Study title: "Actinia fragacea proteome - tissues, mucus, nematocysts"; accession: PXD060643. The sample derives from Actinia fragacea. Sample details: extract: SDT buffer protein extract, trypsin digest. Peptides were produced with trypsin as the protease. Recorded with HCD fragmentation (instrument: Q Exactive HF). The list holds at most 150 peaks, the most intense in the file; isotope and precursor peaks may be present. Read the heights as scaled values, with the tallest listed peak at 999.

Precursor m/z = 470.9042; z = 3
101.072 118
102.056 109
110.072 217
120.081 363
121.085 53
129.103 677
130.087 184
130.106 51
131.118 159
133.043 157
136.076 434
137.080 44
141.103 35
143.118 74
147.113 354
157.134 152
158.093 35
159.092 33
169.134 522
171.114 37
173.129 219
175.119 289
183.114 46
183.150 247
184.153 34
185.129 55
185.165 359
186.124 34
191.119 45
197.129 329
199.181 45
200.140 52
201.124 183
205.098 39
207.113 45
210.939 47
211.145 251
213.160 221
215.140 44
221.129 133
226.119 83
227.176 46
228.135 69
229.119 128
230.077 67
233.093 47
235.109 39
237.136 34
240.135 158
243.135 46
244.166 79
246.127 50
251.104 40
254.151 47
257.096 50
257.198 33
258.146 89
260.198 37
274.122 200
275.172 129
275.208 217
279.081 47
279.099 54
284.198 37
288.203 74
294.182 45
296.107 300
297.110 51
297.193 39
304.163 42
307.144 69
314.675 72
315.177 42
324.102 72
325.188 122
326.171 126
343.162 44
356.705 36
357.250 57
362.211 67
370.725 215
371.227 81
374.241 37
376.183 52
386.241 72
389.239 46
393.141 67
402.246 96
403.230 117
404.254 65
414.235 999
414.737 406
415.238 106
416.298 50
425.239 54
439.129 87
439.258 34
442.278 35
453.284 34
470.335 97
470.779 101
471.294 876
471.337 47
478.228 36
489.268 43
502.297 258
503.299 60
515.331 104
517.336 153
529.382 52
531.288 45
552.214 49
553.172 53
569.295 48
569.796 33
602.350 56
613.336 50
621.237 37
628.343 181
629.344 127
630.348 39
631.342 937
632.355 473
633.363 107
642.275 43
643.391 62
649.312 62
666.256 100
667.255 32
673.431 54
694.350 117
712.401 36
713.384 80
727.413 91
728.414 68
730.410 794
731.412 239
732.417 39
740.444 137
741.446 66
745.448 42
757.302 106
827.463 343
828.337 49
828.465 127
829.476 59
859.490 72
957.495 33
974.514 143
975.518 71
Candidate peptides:
  IC[+57.0215]YDNIDLEKK, 99%
Modifications: carbamidomethylation on C2
Elemental formula: C61H99N15O21S
Calculated monoisotopic mass: 1409.6861 Da
Precursor error: +3.3 ppm
Intensity explained: 18%
Bond coverage: 9 of 10
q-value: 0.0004
Fragment assignments:
ion	m/z
E immonium	102.06
y(1)-18	129.10
y(1)-17	130.09
y(1)-18 isotope	130.11
C(cam) immonium	133.04
Y immonium	136.08
Y immonium isotope	137.08
y(1)	147.11
a(2)	246.13
y(2)-18	257.20
b(2)	274.12
y(2)	275.21
y(3)-18	386.24
y(3)	404.25
y(4)	517.34
b(4)	552.21
y(9)(2+)	569.30
y(9)(2+) isotope	569.80
y(10)(2+)	649.31
b(5)	666.26
b(5) isotope	667.26
y(6)	745.45
y(7)	859.49
y(8)-17	957.50
y(8)	974.51
y(8) isotope	975.52